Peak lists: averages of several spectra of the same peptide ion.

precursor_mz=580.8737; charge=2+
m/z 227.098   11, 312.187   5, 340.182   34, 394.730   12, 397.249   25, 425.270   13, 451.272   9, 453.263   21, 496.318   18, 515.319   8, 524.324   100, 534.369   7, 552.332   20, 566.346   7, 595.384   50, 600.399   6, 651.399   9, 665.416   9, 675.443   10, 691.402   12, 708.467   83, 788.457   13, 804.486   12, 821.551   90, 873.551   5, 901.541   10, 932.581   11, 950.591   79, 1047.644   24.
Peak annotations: 397.249: y3+ +HLK, 496.318: y4+ +V, 595.384: y5+ +V, 708.467: y6+ +L, 821.551: y7+ +I, 950.591: y8+ +E, 1047.644: y9+ +P, 524.324: y9++, 340.182: b3+ +LPE, 453.263: b4+ +I, 566.346: b5+ +L, 665.416: b6+ +V, 901.541: b8+ +VH, 451.272: b8++, 932.581: y8-H2O+, 515.319: y9-H2O++, 312.187: a3+, 425.270: a4+, 873.551: a8+, 227.098: int PE, 552.332: int PEILV, 651.399: int PEILVV
Best candidate: LPEILVVHLK (confidence 99%)
Elemental formula: C56H97N13O13 | Monoisotopic mass: 1159.7329 Da | Intensity explained: 90% | Bonds covered: 8 of 9 | Stretches of unproven order: L9-K10

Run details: The sample comes from Zea mays. Fragmentation: CID.